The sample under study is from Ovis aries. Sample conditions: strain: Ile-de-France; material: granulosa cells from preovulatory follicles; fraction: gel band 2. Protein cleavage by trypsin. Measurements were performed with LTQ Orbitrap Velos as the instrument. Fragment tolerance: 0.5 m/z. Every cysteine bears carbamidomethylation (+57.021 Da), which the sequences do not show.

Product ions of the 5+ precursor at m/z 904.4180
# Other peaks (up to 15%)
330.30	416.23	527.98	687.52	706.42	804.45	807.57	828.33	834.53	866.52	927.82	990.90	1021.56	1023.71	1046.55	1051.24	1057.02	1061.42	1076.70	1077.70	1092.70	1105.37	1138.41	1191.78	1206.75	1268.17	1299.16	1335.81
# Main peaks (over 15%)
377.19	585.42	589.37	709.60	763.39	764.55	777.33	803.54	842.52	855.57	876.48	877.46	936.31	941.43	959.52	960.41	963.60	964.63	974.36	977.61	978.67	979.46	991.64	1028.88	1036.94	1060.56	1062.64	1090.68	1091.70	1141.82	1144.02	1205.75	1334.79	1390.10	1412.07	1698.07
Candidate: unassigned